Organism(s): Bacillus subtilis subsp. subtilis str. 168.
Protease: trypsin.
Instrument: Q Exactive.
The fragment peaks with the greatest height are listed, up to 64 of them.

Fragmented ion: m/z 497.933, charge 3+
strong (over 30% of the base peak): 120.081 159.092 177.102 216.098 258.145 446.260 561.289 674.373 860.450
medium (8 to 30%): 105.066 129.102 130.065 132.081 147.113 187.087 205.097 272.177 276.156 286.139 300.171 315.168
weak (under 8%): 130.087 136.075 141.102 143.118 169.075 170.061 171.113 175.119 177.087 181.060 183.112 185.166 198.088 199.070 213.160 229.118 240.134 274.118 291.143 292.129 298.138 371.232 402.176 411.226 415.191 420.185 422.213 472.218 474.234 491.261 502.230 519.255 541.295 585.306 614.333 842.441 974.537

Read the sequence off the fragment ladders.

The neutral mass is 1490.777 Da for the 3+ precursor at m/z 497.933.

Take water plus a proton (19.018) as the start and read the y series from the C-terminus:
y1 147.113: +128.095 = K
y2 276.156: +129.043 = E
y4 446.260: +170.104 = a gap that could be A + V, or G + L/I
y5 561.289: +115.029 = D
y6 674.373: +113.084 = L/I
y7 860.450: +186.077 = W
Final y -> MH+: 631.33 = an unread stretch

Stepping through the b ions from the N-terminus, beginning from a proton (1.007):
b2 205.097: +204.090 = a gap that could be F + G
b3 292.129: +87.032 = S
b4 420.185: +128.056 = Q
b5 519.255: +99.070 = V

The complement of y 860.450 lies 113.09 from b 519.255: L/I

So far the sequence reads [gap 204.090]SQVLWLD[gap 170.104]EK, with masses in place of the unread parts. Leu and Ile weigh the same, so both are written L.

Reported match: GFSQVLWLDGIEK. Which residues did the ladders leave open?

GF accounts for the 204.090 gap (calc. 204.090).
GI accounts for the 170.104 gap (calc. 170.106).
Its calculated mass is 1490.777 Da, and the precursor gives 1490.777.

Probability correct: 99%
Peaks accounted for: 120.081 imm F; 129.102 y1-H2O; 130.087 y1-NH3; 143.118 internal-GI-CO; 147.113 y1; 159.092 imm W; 171.113 internal-GI; 177.102 a2; 185.166 internal-VL-CO; 187.087 b2-H2O; 198.088 internal-SQ-H2O; 205.097 b2; 213.160 internal-VL; 216.098 internal-SQ; 229.118 internal-LD; 258.145 y2-H2O; 272.177 internal-LW-CO; 274.118 b3-H2O; 276.156 y2; 286.139 internal-LDG; 292.129 b3; 300.171 internal-LW; 315.168 internal-SQV; 371.232 y3-H2O; 402.176 b4-H2O; 420.185 b4; 422.213 y7-NH3²⁺; 446.260 y4; 472.218 internal-WLDG; 491.261 a5; 502.230 b5-NH3; 519.255 b5; 561.289 y5; 614.333 b6-H2O; 674.373 y6; 842.441 y7-H2O; 860.450 y7